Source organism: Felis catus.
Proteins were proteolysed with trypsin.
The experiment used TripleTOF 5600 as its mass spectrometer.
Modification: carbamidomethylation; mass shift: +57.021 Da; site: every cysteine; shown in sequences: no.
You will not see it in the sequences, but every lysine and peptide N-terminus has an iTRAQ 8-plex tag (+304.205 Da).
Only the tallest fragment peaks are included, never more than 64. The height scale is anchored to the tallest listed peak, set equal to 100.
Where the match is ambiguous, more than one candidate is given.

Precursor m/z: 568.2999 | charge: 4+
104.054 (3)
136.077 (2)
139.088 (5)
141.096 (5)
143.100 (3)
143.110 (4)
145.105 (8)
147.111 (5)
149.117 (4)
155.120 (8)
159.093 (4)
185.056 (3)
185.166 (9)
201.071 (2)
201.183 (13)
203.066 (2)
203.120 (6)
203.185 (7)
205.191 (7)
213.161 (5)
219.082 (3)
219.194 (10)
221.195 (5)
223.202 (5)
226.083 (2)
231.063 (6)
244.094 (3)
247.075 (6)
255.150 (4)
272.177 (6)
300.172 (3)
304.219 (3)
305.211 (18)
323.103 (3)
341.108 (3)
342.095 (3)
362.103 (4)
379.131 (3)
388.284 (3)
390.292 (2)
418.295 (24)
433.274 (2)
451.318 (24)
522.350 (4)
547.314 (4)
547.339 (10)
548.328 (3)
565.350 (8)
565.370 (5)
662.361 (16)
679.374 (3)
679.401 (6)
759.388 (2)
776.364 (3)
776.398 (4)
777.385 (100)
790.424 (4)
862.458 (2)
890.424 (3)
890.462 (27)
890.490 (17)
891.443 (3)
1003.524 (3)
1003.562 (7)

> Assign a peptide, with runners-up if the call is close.
LEDDILVMDDQNNK
How sure: near certain, 99%

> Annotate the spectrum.
b4 777.385, b1 418.295, y1 451.318, tag ion 305.211, b5 890.490, b3 662.361, b2 547.339, internal LV-CO 185.166, b6 1003.562, y3 679.401, internal DD 231.063, internal MD 247.075, y2 565.370, internal LV 213.161, internal MDD 362.103, y4-NH3 790.424, internal DQ 244.094, M immonium 104.054, y2-NH3 548.328, internal DD-CO 203.066, b4-H2O 759.388

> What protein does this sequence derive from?
Myosin heavy chain 11 (MYH11, A0ABI7XLU1), residues 990 to 1003.

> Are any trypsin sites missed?
Missed sites: 0.

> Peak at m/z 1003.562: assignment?
The annotation at m/z 1003.562 is b6, which stands for the first 6 residues (LEDDIL), charge 1+.

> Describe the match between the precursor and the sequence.
The deviation from the calculated m/z of 568.3003 is -0.7 ppm.